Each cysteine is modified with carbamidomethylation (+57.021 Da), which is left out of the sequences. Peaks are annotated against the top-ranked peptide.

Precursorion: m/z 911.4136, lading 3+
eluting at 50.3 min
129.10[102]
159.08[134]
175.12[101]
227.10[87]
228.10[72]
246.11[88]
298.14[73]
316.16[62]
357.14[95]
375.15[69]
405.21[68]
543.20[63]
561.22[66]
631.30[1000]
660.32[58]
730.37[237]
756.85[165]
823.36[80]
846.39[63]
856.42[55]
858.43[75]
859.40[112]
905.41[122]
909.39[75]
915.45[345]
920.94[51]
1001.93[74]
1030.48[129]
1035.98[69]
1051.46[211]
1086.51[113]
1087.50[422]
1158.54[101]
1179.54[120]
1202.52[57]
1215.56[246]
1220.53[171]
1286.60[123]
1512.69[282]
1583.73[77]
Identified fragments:
y5	631.30
y10	1087.50
y8	915.45
y15	1512.69
y12	1215.56
y6	730.37
b22²⁺	1051.46
b12	1220.53
y15²⁺	756.85
b2	159.08
y9	1030.48
y13	1286.60
p-H2O³⁺	905.41
y23²⁺	1179.54
y21²⁺	1086.51
y1	175.12
y11	1158.54
b4-H2O	357.14
b3	246.11
internal PE	227.10
b17²⁺	823.36
y16	1583.73
y7	858.43
b19²⁺	909.39
b21²⁺	1001.93
internal APE	298.14
b3-H2O	228.10
b4	375.15
y20²⁺	1035.98
y3	405.21
b6	561.22
b6-H2O	543.20
y5²⁺	316.16
b12-H2O	1202.52
y17²⁺	856.42
y18²⁺	920.94
Best match: TGSEGETTEEKAPEAGAGDGQVPETER, 99%
Mods: none | Chemical formula: C109H174N32O50 | Calculated mass: 2731.2057 Da | Mass error: +4.9 ppm | Backbone bonds with an ion: 20 of 26 | Source protein: Vasa intronic protein (101741313, H9JB09) | Location: 217-243 | Protein's organism: Bombyx mori | Residues whose order the peaks leave open: T1-G2, G5-E6, T8-E9, P13-E14, P23-E24, T25-E26

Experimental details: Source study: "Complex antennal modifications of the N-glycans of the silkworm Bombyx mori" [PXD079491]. In terms of species, the sample is from Bombyx mori. Enzyme: trypsin. Instrument: Q Exactive HF, HCD.